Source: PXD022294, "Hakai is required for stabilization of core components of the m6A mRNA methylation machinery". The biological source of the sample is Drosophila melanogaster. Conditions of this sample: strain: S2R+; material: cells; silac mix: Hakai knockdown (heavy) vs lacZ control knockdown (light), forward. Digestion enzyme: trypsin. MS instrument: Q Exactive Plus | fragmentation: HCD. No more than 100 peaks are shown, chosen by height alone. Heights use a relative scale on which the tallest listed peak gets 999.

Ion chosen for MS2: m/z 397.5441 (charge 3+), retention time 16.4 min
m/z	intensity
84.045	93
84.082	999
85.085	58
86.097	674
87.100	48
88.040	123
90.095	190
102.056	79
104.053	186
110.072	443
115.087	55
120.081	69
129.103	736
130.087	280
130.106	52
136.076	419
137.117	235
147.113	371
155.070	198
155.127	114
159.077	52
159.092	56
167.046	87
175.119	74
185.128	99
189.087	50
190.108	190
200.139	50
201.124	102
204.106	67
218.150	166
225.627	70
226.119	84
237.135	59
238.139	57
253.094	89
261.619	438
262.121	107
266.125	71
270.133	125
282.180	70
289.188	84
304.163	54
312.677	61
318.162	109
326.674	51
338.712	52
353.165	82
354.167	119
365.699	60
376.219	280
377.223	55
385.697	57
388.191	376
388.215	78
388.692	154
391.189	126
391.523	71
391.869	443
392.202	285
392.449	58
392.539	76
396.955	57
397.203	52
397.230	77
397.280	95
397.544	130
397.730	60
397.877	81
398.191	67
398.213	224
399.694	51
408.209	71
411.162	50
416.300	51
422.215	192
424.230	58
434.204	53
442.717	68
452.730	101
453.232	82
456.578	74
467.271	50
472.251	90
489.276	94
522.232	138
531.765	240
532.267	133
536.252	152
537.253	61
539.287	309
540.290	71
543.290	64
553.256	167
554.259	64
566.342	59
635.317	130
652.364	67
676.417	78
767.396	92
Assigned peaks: 84.082 [K-NH3 immonium]; 85.085 [K-NH3 immonium M+1]; 86.097 [L/I immonium]; 87.100 [L/I immonium M+1]; 88.040 [D immonium]; 110.072 [H immonium]; 129.103 [y(1)-H2O]; 130.087 [y(1)-NH3]; 130.106 [y(1)-H2O M+1]; 136.076 [Y immonium]; 147.113 [y(1)]; 159.077 [internal GT]; 200.139 [y(2)-H2O]; 201.124 [y(2)-NH3]; 204.106 [b(4)-NH3^2+]; 218.150 [y(2)]; 253.094 [internal HD]; 261.619 [b(5)-NH3^2+]; 262.121 [b(5)-NH3^2+ M+1]; 270.133 [b(5)^2+]; 289.188 [y(3)]; 318.162 [b(6)-NH3^2+]; 326.674 [b(6)^2+]; 376.219 [y(4)]; 377.223 [y(4) M+1]; 391.869 [prec-NH3^3+]; 392.202 [prec-NH3^3+ M+1]; 392.539 [prec-NH3^3+ M+2]; 397.544 [prec^3+]; 397.877 [prec^3+ M+1]; 399.694 [b(7)-NH3^2+]; 408.209 [b(7)^2+]; 411.162 [internal GTHD]; 424.230 [b(4)]; 442.717 [b(8)-H2O^2+]; 452.730 [y(8)^2+]; 453.232 [y(8)^2+ M+1]; 522.232 [b(5)-NH3]; 531.765 [y(10)^2+]; 532.267 [y(10)^2+ M+1]; 539.287 [y(5)]; 540.290 [y(5) M+1]; 635.317 [b(6)-NH3]; 652.364 [y(6)]; 767.396 [y(7)]
Suggested sequence: KGTHDLYSAAK
Confidence: 0.99
Other contenders: none found
PTMs: none
Formula: C52H83N15O17
Error: +1.1 ppm
Explained intensity: 62%
Cleavages seen: 9 of 10
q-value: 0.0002
Protein's organism: Drosophila melanogaster
Measured neutral mass: 1189.610 Da